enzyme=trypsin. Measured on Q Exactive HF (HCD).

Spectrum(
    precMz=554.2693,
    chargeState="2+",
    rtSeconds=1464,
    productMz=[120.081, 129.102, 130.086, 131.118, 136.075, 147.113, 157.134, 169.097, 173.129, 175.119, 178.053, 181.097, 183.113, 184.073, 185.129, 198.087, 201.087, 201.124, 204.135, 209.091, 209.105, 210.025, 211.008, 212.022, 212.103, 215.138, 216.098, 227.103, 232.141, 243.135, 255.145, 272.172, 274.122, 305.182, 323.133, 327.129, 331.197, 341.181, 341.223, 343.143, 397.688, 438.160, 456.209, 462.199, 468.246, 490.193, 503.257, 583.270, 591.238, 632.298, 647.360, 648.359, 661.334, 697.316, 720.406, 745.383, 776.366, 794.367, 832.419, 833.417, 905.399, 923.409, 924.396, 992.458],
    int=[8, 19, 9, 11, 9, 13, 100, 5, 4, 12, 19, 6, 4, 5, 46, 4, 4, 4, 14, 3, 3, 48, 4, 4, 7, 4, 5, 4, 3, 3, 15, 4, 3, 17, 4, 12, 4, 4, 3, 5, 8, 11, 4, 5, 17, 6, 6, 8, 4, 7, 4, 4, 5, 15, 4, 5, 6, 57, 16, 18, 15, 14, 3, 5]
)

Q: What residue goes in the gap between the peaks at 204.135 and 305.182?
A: The separation is 101.047, consistent with threonine (T) at residue mass 101.048.

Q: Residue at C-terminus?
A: Lysine, written K.

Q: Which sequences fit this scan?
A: AIEPNDYTGK (confident, 99%)

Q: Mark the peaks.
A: 129.102 = y1-H2O, 130.086 = y1-NH3, 136.075 = Y immonium, 147.113 = y1, 157.134 = a2, 185.129 = b2, 204.135 = y2, 209.091 = int. EP-H2O, 212.103 = int. PN, 215.138 = int. IE-CO, 227.103 = int. EP, 243.135 = int. IE, 305.182 = y3, 327.129 = int. PND, 397.688 = y7++, 468.246 = y4, 490.193 = int. PNDY, 583.270 = y5, 591.238 = int. PNDYT, 697.316 = y6, 794.367 = y7, 905.399 = y8-H2O, 923.409 = y8

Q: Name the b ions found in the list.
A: b2.